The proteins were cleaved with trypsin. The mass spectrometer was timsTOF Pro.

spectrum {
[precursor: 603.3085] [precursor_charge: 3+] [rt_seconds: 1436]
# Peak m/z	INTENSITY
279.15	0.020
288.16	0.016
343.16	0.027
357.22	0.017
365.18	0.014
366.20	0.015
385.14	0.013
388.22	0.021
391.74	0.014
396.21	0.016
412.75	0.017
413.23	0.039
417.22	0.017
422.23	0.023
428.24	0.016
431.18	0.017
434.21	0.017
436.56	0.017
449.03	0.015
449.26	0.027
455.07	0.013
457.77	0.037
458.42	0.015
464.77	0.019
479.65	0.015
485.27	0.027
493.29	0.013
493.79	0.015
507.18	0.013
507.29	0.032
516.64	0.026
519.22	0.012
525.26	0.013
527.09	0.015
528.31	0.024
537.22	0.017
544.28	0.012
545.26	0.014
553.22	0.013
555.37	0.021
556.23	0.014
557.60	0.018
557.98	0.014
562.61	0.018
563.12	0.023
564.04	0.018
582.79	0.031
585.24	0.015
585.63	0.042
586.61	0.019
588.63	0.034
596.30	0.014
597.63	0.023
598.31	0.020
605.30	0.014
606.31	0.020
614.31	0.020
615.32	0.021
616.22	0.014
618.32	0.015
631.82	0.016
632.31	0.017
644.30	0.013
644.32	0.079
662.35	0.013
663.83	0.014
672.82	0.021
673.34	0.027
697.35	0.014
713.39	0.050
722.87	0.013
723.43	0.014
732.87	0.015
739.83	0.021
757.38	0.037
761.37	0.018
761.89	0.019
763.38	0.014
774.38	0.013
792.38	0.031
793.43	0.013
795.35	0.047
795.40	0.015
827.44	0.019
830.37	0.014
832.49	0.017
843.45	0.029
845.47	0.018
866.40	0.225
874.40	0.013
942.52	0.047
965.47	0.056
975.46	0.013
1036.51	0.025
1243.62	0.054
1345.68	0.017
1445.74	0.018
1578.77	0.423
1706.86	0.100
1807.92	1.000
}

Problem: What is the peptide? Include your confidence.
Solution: TKGEIDKAVADDTVSMK - near certain, 99%

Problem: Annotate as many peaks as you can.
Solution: 365.18 (y3), 413.23 (b8-H2O^2+), 422.23 (b8^2+), 431.18 (int. DDTV), 507.29 (b10^2+), 582.79 (y11^2+), 597.63 (precursor-NH3^3+), 644.32 (b6), 663.83 (b13-H2O^2+), 757.38 (b15-NH3^2+), 761.37 (y14^2+), 795.35 (y7), 843.45 (b8), 866.40 (y8), 942.52 (b9), 965.47 (y9), 1036.51 (y10), 1243.62 (b12), 1578.77 (y15), 1706.86 (y16)

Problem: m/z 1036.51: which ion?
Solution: The peak at m/z 1036.51 is y10: the last 10 residues (AVADDTVSMK), charge 1+.

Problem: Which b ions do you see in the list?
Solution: b6, b8, b9, b10 and b12.

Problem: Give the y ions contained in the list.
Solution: y3, y7, y8, y9, y10, y11, y14, y15 and y16.

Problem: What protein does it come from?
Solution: Ubiquinol-cytochrome c reductase iron-sulfur subunit (CCNA_00505, A0A0H3C5K1), residues 87 to 103.